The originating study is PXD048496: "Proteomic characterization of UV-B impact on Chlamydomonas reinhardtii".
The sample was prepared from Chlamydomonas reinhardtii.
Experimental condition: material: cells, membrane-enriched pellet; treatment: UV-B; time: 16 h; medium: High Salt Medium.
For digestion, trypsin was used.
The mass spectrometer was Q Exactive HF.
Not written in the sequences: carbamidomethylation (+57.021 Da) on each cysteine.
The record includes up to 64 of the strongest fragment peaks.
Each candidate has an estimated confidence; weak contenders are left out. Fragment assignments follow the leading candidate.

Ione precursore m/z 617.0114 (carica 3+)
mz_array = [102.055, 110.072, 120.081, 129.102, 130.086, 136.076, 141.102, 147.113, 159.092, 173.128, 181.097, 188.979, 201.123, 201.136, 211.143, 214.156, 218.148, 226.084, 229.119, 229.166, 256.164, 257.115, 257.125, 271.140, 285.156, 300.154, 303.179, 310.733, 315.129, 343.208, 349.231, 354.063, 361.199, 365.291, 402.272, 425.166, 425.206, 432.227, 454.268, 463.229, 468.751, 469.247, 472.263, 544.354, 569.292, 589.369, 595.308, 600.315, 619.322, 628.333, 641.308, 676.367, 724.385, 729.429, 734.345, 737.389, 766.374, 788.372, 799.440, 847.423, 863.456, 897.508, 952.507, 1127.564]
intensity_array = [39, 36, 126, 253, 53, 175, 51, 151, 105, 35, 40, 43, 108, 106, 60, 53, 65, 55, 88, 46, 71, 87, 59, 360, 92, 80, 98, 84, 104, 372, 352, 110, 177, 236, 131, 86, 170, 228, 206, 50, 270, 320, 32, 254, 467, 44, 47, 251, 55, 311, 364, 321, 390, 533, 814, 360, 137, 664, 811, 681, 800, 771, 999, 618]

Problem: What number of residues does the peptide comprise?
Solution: Residues: 19.

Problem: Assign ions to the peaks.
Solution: b(9) at 952.51, y(10) at 897.51, y(12) at 1127.56, y(8) at 729.43, int(PIKDD) at 569.29, b(15)²⁺ at 724.39, b(3) at 271.14, y(14)-NH3²⁺ at 676.37, y(13)²⁺ at 628.33, y(6) at 544.35, y(1)-H2O at 129.10, int(PIKD) at 454.27, y(1) at 147.11, y(4) at 402.27, y(2)-NH3 at 201.12, int(AAL) at 256.16, y(2) at 218.15, int(AAN) at 257.13, y(13)-H2O²⁺ at 619.32, y(1)-NH3 at 130.09

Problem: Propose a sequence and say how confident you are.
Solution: AAQIPIKDDPAANAAALAK (prob. 99%)

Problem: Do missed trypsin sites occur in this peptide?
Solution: The missed-cleavage count is 1, with no cut after K7.

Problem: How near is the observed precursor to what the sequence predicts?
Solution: The m/z should be 617.0108 in theory, so the error is +1.0 ppm.